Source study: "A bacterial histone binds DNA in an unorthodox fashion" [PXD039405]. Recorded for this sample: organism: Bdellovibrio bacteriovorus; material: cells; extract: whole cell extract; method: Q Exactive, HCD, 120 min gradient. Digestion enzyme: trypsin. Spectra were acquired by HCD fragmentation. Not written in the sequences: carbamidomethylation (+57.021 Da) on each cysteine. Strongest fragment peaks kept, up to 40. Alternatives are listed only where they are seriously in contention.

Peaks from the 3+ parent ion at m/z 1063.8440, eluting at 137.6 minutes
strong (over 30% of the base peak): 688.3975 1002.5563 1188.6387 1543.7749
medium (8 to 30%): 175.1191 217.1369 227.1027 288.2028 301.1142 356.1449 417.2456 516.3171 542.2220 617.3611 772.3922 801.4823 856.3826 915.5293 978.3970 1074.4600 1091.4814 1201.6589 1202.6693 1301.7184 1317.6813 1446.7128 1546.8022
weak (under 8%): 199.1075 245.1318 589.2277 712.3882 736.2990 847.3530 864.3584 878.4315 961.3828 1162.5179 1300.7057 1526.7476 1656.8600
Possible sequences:
1. MINDDFQNLAANGELPEEWSNIATVELR - secure, 99%
Mods: none; Formula: C138H213N37O48S; Matched intensity: 86%; Protein's organism: Bdellovibrio bacteriovorus; Precursor neutral mass: 3188.510 Da; Order taken from the database: M1-I2, N3-D5, A11-E14
Peak assignments:
175.12,y1+
288.20,y2+
417.25,y3+
516.32,y4+
617.36,y5+
688.40,y6+
801.48,y7+
915.53,y8+
1002.56,y9+
1188.64,y10+
1317.68,y11+
1446.71,y12+
1543.77,y13+
772.39,y13++
1656.86,y14+
245.13,b2+
589.23,b5+
736.30,b6+
864.36,b7+
978.40,b8+
1091.48,b9+
1162.52,b10+
1526.75,y13-NH3+
1074.46,b9-NH3+
217.14,a2+
199.11,internal-PE-CO
227.10,internal-PE
301.11,internal-NGE
356.14,internal-PEE
542.22,internal-PEEW